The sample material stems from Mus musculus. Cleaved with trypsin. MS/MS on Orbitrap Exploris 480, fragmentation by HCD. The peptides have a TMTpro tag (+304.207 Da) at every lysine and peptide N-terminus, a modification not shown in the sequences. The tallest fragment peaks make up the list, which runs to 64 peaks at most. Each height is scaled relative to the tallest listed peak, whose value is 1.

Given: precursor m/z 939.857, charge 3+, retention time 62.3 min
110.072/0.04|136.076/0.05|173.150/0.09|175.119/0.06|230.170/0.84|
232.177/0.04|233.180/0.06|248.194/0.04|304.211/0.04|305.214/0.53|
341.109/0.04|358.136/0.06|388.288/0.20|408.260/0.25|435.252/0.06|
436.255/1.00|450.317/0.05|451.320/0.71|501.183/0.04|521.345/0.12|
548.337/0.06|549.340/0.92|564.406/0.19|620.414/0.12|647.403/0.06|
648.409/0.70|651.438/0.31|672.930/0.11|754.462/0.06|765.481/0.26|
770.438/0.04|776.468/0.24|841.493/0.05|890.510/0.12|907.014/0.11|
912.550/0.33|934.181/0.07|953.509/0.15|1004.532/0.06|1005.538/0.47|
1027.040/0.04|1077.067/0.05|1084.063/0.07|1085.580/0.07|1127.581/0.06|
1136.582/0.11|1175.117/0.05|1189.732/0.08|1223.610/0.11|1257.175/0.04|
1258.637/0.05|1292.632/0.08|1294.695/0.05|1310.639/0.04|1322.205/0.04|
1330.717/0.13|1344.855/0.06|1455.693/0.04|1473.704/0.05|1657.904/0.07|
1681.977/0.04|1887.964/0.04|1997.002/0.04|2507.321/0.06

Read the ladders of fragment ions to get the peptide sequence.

Precursor: m/z 939.857; charge: 3+; neutral mass: 2816.549 Da.

y series, C-terminal end first, starting from the mass of water plus a proton (19.018):
y1 451.320: +432.302 = K(+304.21)
y2 564.406: +113.086 = L/I
y3 651.438: +87.032 = S
y4 765.481: +114.043 = N
y5 912.550: +147.069 = F
y6 1344.855: +432.305 = K(+304.21)
y? 1681.977: +337.122 = an unassigned stretch
Subtracting the last y ion from MH+: 1135.58 = an unassigned stretch

With a proton (1.007) as the starting point, the b ladder from the N-terminus reads:
b1 436.255: +435.248 = M with the terminal +304.21
b2 549.340: +113.085 = L/I
b3 648.409: +99.069 = V
b4 776.468: +128.059 = Q
b5 890.510: +114.042 = N
b6 1005.538: +115.028 = D
b7 1136.582: +131.044 = M
b8 1223.610: +87.028 = S
b9 1310.639: +87.029 = S
b10 1473.704: +163.065 = Y

Matched peptide: MLVQNDMSSYKFNSLK. Calculated mass: 2816.539 Da. Caveat: nothing in these steps tells L from I.

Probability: 0.99
What each peak is: 136.076 [imm Y], 305.214 [cleaved tag], 358.136 [int. QND], 408.260 [a1], 436.255 [b1], 451.320 [y1], 521.345 [a2], 549.340 [b2], 564.406 [y2], 620.414 [a3], 648.409 [b3], 651.438 [y3], 672.930 [y6²⁺], 754.462 [y7²⁺], 765.481 [y4], 770.438 [int. SSYK], 776.468 [b4], 841.493 [y9²⁺], 890.510 [b5], 907.014 [y10²⁺], 912.550 [y5], 934.181 [precursor-NH3³⁺], 953.509 [b11²⁺], 1005.538 [b6], 1027.040 [b12²⁺], 1077.067 [y13-NH3²⁺], 1084.063 [b13²⁺], 1085.580 [y13²⁺], 1127.581 [b14²⁺], 1136.582 [b7], 1175.117 [b15-H2O²⁺], 1223.610 [b8], 1292.632 [b9-H2O], 1310.639 [b9], 1344.855 [y6], 1455.693 [b10-H2O], 1473.704 [b10], 1681.977 [y9]